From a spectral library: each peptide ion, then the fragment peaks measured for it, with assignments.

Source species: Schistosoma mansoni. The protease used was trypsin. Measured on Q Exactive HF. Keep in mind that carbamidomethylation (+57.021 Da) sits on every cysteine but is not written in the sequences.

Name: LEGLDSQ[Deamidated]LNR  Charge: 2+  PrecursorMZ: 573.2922
- [84.0449 4] = imm. E-H2O
- [84.0813 12]
- [86.0968 99] = imm. L/I
- [101.0710 7]
- [102.0552 12] = imm. E
- [110.0713 4]
- [112.0872 3] = imm. R-NH3
- [120.0807 8]
- [127.0863 6]
- [129.1022 8]
- [130.0864 3]
- [136.0754 16]
- [139.0862 3]
- [143.1175 9] = internal GL-CO
- [147.1126 10]
- [157.1335 5]
- [171.1120 5] = internal GL
- [175.1187 19] = y1
- [186.0876 3]
- [193.0966 13]
- [197.1282 5]
- [201.1233 3]
- [215.1384 47] = a2
- [227.1021 5]
- [243.1335 22] = b2
- [251.1028 5]
- [260.1970 3]
- [272.1755 8]
- [277.1180 3]
- [282.1443 3] = b3-H2O
- [289.1613 3] = y2
- [300.1548 16] = b3
- [307.1434 4]
- [315.1770 4]
- [327.1299 5]
- [393.6460 4]
- [402.2458 9] = y3
- [531.2841 3] = y4
- [543.2861 2]
- [565.2274 3]
- [601.3655 5]
- [617.3322 3]
- [618.3193 39] = y5
- [678.3094 4]
- [733.3459 49] = y6
- [748.4097 3]
- [786.4158 4]
- [818.4435 4]
- [821.4062 3]
- [825.3786 4]
- [846.4306 13] = y7
- [856.4621 3]
- [857.4534 3]
- [884.4441 4]
- [886.4325 4] = y8-NH3
- [895.5056 3]
- [902.4682 12]
- [903.4520 100] = y8
- [923.0972 3]
- [931.5286 3]
- [1014.4868 5] = y9-H2O
- [1032.4978 14] = y9
- [1087.5703 4]
- [1144.6512 25]
Estimated confidence: 98%

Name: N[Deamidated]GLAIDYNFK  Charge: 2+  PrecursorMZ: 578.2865
- [120.0795 13] = imm. F
- [129.1021 11] = y1-H2O
- [130.0860 4] = y1-NH3
- [136.0753 11] = imm. Y
- [141.0652 9]
- [143.1176 2]
- [145.0607 3] = a2
- [147.1121 3] = y1
- [157.1333 10] = internal LA-CO
- [159.0759 12]
- [169.0967 2]
- [173.0551 12] = b2
- [175.1185 7]
- [183.1116 3]
- [185.1278 8] = internal LA
- [185.1644 3]
- [187.0710 17]
- [200.1816 2]
- [201.1230 10] = internal ID-CO
- [203.1022 3]
- [215.1392 2]
- [229.1179 7] = internal ID
- [232.1398 3]
- [237.1234 3]
- [240.1332 4]
- [242.1487 3] = internal GLA
- [251.1030 3]
- [258.1440 21] = a3
- [268.1288 3] = b3-H2O
- [278.1129 9] = internal YN
- [286.0074 3]
- [286.1389 49] = b3
- [294.1802 13] = y2
- [298.1391 12]
- [300.1550 8] = internal AID
- [356.0712 3]
- [357.1762 16] = b4
- [373.1866 2]
- [379.2086 4]
- [391.1972 5] = y3-NH3
- [393.1397 12] = internal DYN
- [393.3715 14]
- [393.3996 6]
- [397.2085 3]
- [408.2233 16] = y3
- [433.1899 4]
- [489.2458 3]
- [526.2787 5]
- [538.2623 4]
- [554.2599 3] = y4-NH3
- [571.2858 35] = y4
- [653.2933 3]
- [654.3365 3]
- [667.3055 3]
- [669.2900 5] = y5-NH3
- [686.3129 56] = y5
- [713.0696 3]
- [723.8652 3]
- [799.3960 66] = y6
- [839.4125 32]
- [853.4033 4] = y7-NH3
- [870.4321 100] = y7
- [955.7560 4]
- [976.4710 22]
Estimated confidence: 99%

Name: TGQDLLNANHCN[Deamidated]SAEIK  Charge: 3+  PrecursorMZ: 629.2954
- [131.0813 5] = a2
- [136.0754 9]
- [147.1121 23] = y1
- [159.0759 18] = b2
- [175.1187 5]
- [181.0604 4]
- [186.0875 4]
- [197.1284 6]
- [200.1819 6]
- [201.1228 7]
- [228.1326 5]
- [229.1187 4]
- [235.0357 3]
- [235.4480 4]
- [244.1656 5]
- [259.1619 13]
- [260.1965 16] = y2
- [261.1553 4]
- [272.1710 5]
- [393.1465 7]
- [393.1779 5]
- [393.5261 9]
- [393.5631 20]
- [393.5912 12]
- [410.2017 7]
- [447.6027 5]
- [454.5708 5]
- [503.8252 5]
- [547.3080 11] = y5
- [599.2004 5]
- [662.3376 7] = y6
- [757.6936 7]
- [813.4129 8] = b8
- [822.3667 14] = y7
- [825.3220 7]
- [827.9560 9]
- [859.4205 9]
- [1144.5010 9] = y10
- [1258.5574 8] = y11
- [1274.5193 8]
- [1574.2451 100]
- [1574.4669 36]
Estimated confidence: 98%